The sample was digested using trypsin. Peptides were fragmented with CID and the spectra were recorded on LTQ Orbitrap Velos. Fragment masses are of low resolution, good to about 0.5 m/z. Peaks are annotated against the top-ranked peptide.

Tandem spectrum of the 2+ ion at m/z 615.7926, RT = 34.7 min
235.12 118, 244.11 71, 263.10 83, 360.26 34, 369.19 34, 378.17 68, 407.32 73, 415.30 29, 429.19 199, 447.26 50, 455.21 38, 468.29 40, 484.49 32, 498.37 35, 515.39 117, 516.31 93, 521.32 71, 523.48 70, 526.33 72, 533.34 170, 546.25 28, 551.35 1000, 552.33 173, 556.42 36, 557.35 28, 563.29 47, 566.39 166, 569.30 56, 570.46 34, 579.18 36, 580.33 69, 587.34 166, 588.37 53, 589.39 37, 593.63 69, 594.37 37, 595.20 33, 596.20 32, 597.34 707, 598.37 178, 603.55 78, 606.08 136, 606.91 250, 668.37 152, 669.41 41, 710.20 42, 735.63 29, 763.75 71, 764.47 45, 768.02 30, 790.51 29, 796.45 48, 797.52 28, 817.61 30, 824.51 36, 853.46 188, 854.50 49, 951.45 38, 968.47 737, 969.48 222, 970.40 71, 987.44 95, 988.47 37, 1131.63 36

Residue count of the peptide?
A total of 10 residues.

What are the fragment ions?
244.11 = y(2); 407.32 = y(3); 521.32 = y(4); 668.37 = y(5); 796.45 = y(6); 853.46 = y(7); 968.47 = y(8); 1131.63 = y(9); 566.39 = y(9) 2+; 263.10 = b(2); 378.17 = b(3); 563.29 = b(5); 824.51 = b(7); 987.44 = b(8); 951.45 = y(8)-NH3; 360.26 = b(3)-H2O; 546.25 = b(5)-NH3; 235.12 = a(2); 606.91 = prec-H2O 2+; 669.41 = y(5) M+1; 797.52 = y(6) M+1; 854.50 = y(7) M+1; 969.48 = y(8) M+1; 988.47 = b(8) M+1

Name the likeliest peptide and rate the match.
VYDGQFNYPK
Est. probability: 0.99

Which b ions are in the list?
b2, b3, b5, b7 and b8.